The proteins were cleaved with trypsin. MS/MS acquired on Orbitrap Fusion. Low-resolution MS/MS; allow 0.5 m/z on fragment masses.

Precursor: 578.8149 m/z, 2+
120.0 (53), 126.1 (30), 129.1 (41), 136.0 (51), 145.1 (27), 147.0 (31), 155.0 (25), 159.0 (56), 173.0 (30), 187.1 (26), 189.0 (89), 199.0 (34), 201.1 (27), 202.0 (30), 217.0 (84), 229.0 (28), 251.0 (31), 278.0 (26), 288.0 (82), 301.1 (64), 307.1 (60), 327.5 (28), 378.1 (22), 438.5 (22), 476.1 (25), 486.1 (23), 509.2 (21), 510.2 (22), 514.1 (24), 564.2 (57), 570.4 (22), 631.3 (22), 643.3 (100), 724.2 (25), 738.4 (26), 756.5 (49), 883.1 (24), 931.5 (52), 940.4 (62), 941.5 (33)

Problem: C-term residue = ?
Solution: It is lysine (K).

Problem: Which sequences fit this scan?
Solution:
1) ATDLIVNEPGK 0.99

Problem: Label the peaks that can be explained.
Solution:
129.1: y1-H2O
145.1: a2
147.0: y1
155.0: b2-H2O
173.0: b2
187.1: y2-NH3
288.0: b3
301.1: y3
514.1: b5
643.3: y6
738.4: y7-H2O
756.5: y7

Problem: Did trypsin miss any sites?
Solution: No site was missed.